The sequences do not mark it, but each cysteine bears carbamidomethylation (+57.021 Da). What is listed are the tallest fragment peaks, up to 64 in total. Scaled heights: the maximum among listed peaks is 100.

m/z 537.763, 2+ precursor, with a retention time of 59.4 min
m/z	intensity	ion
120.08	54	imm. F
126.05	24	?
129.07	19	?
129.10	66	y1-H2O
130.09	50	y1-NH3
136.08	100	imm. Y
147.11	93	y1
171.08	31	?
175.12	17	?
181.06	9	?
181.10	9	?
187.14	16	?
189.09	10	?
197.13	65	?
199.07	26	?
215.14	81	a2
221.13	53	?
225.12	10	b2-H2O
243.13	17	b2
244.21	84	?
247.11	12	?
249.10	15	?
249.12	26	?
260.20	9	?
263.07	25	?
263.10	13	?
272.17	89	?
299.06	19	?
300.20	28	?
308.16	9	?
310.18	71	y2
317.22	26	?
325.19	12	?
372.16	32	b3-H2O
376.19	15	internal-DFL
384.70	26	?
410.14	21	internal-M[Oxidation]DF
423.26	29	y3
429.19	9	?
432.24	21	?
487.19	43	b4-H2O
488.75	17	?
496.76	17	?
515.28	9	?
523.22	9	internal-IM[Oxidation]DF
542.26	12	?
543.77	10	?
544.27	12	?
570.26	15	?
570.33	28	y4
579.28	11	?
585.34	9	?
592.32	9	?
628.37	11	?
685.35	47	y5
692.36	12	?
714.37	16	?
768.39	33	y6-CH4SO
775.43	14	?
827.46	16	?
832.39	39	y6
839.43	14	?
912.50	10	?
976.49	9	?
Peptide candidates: {"EIM[Oxidation]DFLYK": 0.99}
Chemical formula: C50H75N9O15S
Backbone bonds with an ion: 6 of 7
Order taken from the database: E1-I2

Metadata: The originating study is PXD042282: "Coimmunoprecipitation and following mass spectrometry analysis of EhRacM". The material is from Entamoeba histolytica HM-1:IMSS. Sample details: strain: HM-1:IMSS; material: trophozoites; genotype: empty vector (pEhEx-HA mock); treatment: DSP crosslinking; medium: BIS medium; extract: anti-HA co-immunoprecipitation eluate. Peptides were produced with trypsin as the protease. Instrument for these spectra: Orbitrap Fusion Lumos.